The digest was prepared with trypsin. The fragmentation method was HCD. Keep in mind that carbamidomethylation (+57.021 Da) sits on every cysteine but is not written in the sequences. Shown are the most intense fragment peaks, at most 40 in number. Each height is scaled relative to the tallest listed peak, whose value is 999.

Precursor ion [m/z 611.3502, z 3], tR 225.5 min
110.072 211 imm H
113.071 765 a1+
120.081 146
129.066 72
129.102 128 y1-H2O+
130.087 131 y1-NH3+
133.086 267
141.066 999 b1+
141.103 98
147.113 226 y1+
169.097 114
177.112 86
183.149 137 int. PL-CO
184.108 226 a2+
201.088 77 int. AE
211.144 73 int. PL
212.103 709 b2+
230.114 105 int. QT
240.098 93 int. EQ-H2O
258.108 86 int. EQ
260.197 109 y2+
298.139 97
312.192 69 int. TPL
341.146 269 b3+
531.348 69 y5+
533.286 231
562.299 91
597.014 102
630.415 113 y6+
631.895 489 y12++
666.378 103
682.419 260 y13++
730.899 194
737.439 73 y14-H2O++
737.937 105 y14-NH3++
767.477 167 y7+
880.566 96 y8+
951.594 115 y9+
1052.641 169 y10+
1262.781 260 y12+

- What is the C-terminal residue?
  The residue is lysine (K).

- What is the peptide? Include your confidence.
  (carb)-PAEQTPLTALHVASLIK
Assignment confidence: secure, 99%

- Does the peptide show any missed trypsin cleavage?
  Missed cleavages: none.

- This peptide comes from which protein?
  Aldehyde dehydrogenase 1A1 (ALDH1A1, P00352), residues 194 to 210.

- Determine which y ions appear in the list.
  y1, y2, y5, y6, y7, y8, y9, y10, y12 and y13.